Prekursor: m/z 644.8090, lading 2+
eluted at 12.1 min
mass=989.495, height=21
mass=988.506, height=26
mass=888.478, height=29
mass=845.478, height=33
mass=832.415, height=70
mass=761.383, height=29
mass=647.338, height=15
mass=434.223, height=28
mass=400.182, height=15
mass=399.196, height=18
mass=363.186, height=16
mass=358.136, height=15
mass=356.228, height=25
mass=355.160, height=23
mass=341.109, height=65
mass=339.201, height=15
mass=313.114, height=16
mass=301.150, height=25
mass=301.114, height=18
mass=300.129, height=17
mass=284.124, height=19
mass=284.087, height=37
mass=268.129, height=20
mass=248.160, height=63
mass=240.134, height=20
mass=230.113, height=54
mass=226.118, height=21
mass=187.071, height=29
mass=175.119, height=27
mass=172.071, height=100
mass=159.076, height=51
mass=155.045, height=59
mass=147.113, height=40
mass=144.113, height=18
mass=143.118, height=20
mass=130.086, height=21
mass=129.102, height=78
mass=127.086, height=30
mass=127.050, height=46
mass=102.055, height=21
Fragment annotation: {"imm E": 102.055, "y1-H2O": 129.102, "y1-NH3": 130.086, "y1": 147.113, "b2-NH3": 155.045, "EG-CO internal": 159.076, "b2": 172.071, "EG internal": 187.071, "y2": 248.160, "b3-NH3": 284.087, "ANN internal": 300.129, "b3": 301.114, "b4-NH3": 341.109, "b4": 358.136, "y3": 363.186, "VANN internal": 399.196, "NEGV internal": 400.182, "y4": 434.223, "y6": 647.338, "y7": 761.383, "y8": 832.415, "y10": 988.506}
Rank 1: GNEGVANNVAN[Deamidated]TK
Estimated confidence: very high
Molecular formula: C51H85N17O22 | Calculated monoisotopic mass: 1287.6055 Da | Error: -1.6 ppm | Intensity explained: 64% | Cleavages seen: 10 of 12 | Order not fixed by the main ion series: G1-N2, N8-V9

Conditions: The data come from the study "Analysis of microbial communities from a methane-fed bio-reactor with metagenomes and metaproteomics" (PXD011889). Experimental condition: organism: bioreactor microbial community (Methylocystis, Pseudoxanthomonas, Meiothermus); treatment: methane with selenate as electron acceptor. Digest: trypsin. Instrument used: Q Exactive Plus. Fragmentation used: HCD.